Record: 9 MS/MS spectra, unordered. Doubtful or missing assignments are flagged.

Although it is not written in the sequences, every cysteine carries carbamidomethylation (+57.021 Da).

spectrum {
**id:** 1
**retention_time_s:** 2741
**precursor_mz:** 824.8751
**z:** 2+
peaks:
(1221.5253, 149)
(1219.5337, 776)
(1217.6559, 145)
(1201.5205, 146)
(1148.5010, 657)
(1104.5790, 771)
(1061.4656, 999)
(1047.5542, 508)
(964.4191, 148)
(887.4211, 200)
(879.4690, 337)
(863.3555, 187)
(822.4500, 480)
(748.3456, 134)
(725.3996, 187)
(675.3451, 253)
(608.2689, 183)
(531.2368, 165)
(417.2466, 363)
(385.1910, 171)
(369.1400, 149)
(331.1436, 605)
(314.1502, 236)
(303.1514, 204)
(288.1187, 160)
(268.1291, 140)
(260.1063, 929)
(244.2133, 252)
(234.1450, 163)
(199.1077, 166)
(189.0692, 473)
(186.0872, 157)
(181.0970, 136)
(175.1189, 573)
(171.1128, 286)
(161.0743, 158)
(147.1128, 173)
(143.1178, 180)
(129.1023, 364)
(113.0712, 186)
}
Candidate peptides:
- GMAAVASPTGNCDLER	99%
Modifications: only the fixed ones; Chemical formula: C65H109N21O25S2; Protein: Long-chain fatty acid transport protein 4 (SLC27A4, Q6P1M0); Taxon: Homo sapiens
Marked peaks: 143.1178 (internal AV-CO) | 161.0743 (a2) | 171.1128 (internal AV) | 175.1189 (y1) | 181.0970 (internal PT-H2O) | 189.0692 (b2) | 199.1077 (internal PT) | 260.1063 (b3) | 331.1436 (b4) | 417.2466 (y3) | 531.2368 (y9^2) | 964.4191 (y8) | 1061.4656 (y9) | 1148.5010 (y10) | 1201.5205 (y11-H2O) | 1219.5337 (y11)

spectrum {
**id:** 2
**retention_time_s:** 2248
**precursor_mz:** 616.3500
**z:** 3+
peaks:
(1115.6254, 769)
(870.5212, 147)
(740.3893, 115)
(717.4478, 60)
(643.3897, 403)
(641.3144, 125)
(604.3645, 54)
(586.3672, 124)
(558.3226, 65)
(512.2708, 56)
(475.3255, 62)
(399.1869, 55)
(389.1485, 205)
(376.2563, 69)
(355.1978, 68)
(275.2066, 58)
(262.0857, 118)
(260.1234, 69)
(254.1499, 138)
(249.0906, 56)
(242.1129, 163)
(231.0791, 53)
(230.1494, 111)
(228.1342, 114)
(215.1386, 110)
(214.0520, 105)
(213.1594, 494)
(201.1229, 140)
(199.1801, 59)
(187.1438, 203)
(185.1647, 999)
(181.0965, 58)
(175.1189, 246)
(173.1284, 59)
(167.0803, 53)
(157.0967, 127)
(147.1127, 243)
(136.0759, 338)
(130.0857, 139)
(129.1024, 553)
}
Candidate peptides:
- VLLSATM[+15.9949]PSDVLEVTKK	90%
Modifications: oxidation on M7; Chemical formula: C81H143N19O27S; Protein: Eukaryotic initiation factor 4A-I (EIF4A1, P60842); Taxon: Homo sapiens
Marked peaks: 129.1024 (y1-H2O) | 130.0857 (y1-NH3) | 147.1127 (y1) | 173.1284 (internal LS-CO) | 185.1647 (a2) | 201.1229 (internal LS) | 213.1594 (b2) | 230.1494 (internal TK) | 231.0791 (internal TM[+15.9949]-H2O) | 242.1129 (internal SAT-H2O) | 249.0906 (internal TM[+15.9949]) | 260.1234 (internal SAT) | 275.2066 (y2) | 376.2563 (y3) | 399.1869 (internal PSDV) | 475.3255 (y4) | 512.2708 (internal PSDVL) | 558.3226 (y10^2) | 604.3645 (y5) | 641.3144 (internal PSDVLE) | 717.4478 (y6) | 1115.6254 (y10)

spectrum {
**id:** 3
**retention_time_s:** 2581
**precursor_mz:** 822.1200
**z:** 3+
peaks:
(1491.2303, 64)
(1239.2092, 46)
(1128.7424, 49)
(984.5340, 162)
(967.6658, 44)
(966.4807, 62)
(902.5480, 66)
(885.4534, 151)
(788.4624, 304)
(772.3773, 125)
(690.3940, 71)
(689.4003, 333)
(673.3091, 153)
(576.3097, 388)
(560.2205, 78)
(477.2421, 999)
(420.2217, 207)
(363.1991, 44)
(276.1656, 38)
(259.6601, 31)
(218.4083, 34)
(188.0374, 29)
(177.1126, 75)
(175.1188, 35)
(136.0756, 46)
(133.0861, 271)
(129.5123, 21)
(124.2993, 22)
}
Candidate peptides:
- [+43.0058]-LRDAKLDKSQIHDIVLVGGSTR	90%
Modifications: carbamylation on the N-terminus; Chemical formula: C105H182N34O34; Protein: Heat shock cognate 71 kDa protein (HSPA8, P11142); Taxon: Homo sapiens
Marked peaks: 175.1188 (y1) | 276.1656 (y2) | 363.1991 (y3) | 420.2217 (y4) | 477.2421 (y5) | 576.3097 (y6) | 689.4003 (y7) | 788.4624 (y8)

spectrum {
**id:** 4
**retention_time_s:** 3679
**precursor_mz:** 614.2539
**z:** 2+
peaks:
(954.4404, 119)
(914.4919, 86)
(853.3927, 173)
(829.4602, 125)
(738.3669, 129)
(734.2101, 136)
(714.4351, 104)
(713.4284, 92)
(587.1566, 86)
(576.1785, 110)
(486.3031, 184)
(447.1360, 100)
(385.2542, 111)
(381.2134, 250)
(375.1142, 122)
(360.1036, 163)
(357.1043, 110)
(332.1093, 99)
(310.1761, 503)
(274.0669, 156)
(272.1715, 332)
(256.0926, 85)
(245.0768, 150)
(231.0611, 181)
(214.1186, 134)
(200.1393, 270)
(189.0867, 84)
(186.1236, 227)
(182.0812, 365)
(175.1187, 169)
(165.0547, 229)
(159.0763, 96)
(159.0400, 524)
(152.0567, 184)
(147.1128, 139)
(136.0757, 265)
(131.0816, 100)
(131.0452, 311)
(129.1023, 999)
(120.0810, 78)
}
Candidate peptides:
- [+43.0058]-DDTDDEIAKY	99%
Modifications: carbamylation on the N-terminus; Chemical formula: C50H74N12O24; Protein: Calnexin (CANX, P27824); Taxon: Homo sapiens
Marked peaks: 131.0452 (a1) | 136.0757 (Imm-Y) | 159.0400 (b1) | 182.0812 (y1) | 200.1393 (internal AK) | 231.0611 (internal DD) | 245.0768 (internal DE) | 274.0669 (b2) | 310.1761 (y2) | 332.1093 (internal DTD) | 357.1043 (b3-H2O) | 360.1036 (internal DDE) | 375.1142 (b3) | 381.2134 (y3) | 447.1360 (internal DTDD) | 587.1566 (b5-H2O) | 734.2101 (b6) | 738.3669 (y6) | 853.3927 (y7) | 954.4404 (y8)

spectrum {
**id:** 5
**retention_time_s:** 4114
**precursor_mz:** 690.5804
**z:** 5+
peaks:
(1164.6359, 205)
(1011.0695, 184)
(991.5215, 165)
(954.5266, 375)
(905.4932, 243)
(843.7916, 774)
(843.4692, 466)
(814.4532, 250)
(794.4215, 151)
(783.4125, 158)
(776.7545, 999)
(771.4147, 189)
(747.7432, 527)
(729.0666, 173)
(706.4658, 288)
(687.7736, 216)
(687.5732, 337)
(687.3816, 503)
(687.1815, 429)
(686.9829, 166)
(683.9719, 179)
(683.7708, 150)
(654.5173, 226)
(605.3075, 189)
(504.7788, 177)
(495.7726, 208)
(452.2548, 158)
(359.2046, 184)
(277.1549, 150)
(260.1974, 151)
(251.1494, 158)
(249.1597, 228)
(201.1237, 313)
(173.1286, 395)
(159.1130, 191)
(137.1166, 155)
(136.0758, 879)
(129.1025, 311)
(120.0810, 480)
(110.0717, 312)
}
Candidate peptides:
- QKDHLLSVSLSGYINYLDRNNPSKPLHVIK	90%
Modifications: none; Chemical formula: C155H250N44O45; Protein: WD repeat-containing protein 1 (WDR1, O75083); Taxon: Homo sapiens
Marked peaks: 110.0717 (Imm-H) | 120.0810 (b2-H2O^2) | 129.1025 (y1-H2O) | 136.0758 (Imm-Y) | 173.1286 (internal LS-CO) | 201.1237 (internal LS) | 249.1597 (internal YI-CO) | 251.1494 (internal HL) | 260.1974 (y2) | 277.1549 (internal YI) | 359.2046 (b6-H2O^2) | 452.2548 (b8-H2O^2) | 495.7726 (b9-H2O^2) | 504.7788 (b9^2) | 605.3075 (b5-NH3) | 686.9829 (precursor-H2O^5) | 687.1815 (precursor-NH3^5) | 687.3816 (precursor-NH3^5 M+1) | 706.4658 (y6) | 747.7432 (y19^3) | 771.4147 (b14^2) | 776.7545 (y20^3) | 814.4532 (y21^3) | 905.4932 (y24^3) | 954.5266 (y16^2) | 991.5215 (b9-NH3) | 1011.0695 (y17^2) | 1164.6359 (y20^2)

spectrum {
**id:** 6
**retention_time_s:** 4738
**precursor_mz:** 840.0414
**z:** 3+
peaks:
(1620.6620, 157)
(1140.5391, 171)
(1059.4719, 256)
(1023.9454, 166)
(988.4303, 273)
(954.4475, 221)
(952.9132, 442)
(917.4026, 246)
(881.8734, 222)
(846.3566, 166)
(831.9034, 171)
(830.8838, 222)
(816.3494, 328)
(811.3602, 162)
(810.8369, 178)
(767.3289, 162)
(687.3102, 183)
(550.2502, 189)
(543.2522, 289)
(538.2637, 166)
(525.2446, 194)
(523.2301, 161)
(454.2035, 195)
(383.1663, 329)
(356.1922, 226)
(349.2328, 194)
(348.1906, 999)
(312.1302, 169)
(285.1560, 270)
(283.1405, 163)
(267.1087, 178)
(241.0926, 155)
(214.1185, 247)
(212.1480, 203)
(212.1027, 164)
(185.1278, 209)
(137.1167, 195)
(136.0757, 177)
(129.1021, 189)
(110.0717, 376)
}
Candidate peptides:
- GGGSAAAAAAAAASGGGVSPDNSIEHSDY	90%
Modifications: none; Chemical formula: C102H156N32O43; Protein: Pre-B-cell leukemia transcription factor 2 (PBX2, P40425); Taxon: Homo sapiens
Marked peaks: 110.0717 (Imm-H) | 136.0757 (Imm-Y) | 214.1185 (internal AAA) | 241.0926 (b4-H2O) | 267.1087 (internal EH) | 285.1560 (internal AAAA) | 312.1302 (b5-H2O) | 383.1663 (b6-H2O) | 454.2035 (b7-H2O) | 525.2446 (b8-H2O) | 543.2522 (b8) | 767.3289 (y15^2) | 810.8369 (y16^2) | 846.3566 (y17^2) | 881.8734 (y18^2) | 917.4026 (y19^2) | 952.9132 (y20^2) | 988.4303 (y21^2) | 1023.9454 (y22^2) | 1059.4719 (y23^2) | 1620.6620 (y16)

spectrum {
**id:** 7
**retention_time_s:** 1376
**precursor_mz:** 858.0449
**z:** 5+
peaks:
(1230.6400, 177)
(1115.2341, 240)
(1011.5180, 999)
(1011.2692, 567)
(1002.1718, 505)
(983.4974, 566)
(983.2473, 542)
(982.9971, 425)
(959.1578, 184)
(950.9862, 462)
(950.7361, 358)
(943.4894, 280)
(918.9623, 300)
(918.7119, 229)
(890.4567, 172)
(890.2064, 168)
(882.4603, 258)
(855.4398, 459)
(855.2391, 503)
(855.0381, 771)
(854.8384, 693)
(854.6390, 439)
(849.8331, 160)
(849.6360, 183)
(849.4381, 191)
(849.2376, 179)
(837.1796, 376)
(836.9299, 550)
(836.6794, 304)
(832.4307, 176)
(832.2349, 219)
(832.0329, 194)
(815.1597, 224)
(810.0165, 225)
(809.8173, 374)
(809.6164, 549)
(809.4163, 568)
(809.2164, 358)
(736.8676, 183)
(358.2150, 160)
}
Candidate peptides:
- MLLEKDVNPGGKEETPGQRPAVTETHQLAELNEKKNER	60%
Marked peaks: 358.2150 (b3) | 809.2164 (y36^5) | 809.4163 (y36^5 M+1) | 809.6164 (y36^5 M+2) | 809.8173 (y36^5 M+3) | 854.6390 (precursor-NH3^5) | 854.8384 (precursor-NH3^5 M+1) | 855.0381 (precursor-NH3^5 M+2) | 855.2391 (precursor-NH3^5 M+3) | 855.4398 (y14^2) | 882.4603 (y23^3) | 943.4894 (b8) | 959.1578 (y25^3) | 1002.1718 (y26^3) | 1011.5180 (y17-NH3^2) | 1115.2341 (y30^3) | 1230.6400 (y10)

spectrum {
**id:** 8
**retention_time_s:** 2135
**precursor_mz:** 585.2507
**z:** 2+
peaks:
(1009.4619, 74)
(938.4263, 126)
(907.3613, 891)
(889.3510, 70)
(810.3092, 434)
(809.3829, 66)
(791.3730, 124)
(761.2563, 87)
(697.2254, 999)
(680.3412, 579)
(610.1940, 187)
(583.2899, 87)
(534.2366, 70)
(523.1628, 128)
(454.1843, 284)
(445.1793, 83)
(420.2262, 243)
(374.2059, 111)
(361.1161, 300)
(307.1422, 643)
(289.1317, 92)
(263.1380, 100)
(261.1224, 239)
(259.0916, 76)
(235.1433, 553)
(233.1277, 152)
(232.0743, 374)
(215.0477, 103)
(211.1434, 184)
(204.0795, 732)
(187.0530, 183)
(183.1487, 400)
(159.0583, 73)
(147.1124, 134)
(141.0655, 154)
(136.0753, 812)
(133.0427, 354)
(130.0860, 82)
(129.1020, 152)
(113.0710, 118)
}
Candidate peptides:
- CAEEPYICK	99%
Modifications: only the fixed ones; Chemical formula: C49H76N12O17S2; Protein: GMP synthase [glutamine-hydrolyzing] (GMPS, P49915); Taxon: Homo sapiens
Marked peaks: 129.1020 (y1-H2O) | 130.0860 (y1-NH3) | 133.0427 (a1) | 136.0753 (Imm-Y) | 147.1124 (y1) | 204.0795 (a2) | 232.0743 (b2) | 233.1277 (internal PY-CO) | 259.0916 (internal EE) | 261.1224 (internal PY) | 289.1317 (y2-H2O) | 307.1422 (y2) | 361.1161 (b3) | 374.2059 (internal PYI) | 420.2262 (y3) | 534.2366 (internal PYIC) | 583.2899 (y4) | 680.3412 (y5) | 791.3730 (y6-H2O) | 809.3829 (y6) | 938.4263 (y7) | 1009.4619 (y8)

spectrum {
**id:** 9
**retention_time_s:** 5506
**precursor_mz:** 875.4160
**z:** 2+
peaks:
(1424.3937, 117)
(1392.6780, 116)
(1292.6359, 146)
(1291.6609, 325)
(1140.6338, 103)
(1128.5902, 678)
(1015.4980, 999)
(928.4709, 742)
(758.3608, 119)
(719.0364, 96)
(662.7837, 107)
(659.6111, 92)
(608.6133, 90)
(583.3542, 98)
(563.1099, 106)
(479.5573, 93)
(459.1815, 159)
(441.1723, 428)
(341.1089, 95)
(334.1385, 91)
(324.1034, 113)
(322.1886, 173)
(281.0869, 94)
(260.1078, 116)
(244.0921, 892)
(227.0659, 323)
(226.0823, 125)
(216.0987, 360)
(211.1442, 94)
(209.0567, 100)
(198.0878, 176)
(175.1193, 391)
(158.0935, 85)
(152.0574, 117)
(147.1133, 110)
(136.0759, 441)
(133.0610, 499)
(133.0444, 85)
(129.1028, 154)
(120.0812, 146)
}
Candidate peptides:
- DQNTYLSGLCYLFR	99%
Modifications: only the fixed ones; Chemical formula: C78H116N20O24S; Protein: Integrin alpha-L (ITGAL, P20701); Taxon: Homo sapiens
Marked peaks: 120.0812 (Imm-F) | 133.0444 (Imm-C(cam)) | 136.0759 (Imm-Y) | 158.0935 (y1-NH3) | 175.1193 (y1) | 216.0987 (a2) | 226.0823 (b2-H2O) | 227.0659 (b2-NH3) | 244.0921 (b2) | 322.1886 (y2) | 324.1034 (internal CY) | 341.1089 (b3-NH3) | 441.1723 (b4-H2O) | 459.1815 (b4) | 758.3608 (y5) | 928.4709 (y7) | 1015.4980 (y8) | 1128.5902 (y9) | 1291.6609 (y10) | 1392.6780 (y11)

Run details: The biological material was derived from Homo sapiens. Note that fragmentation was by HCD.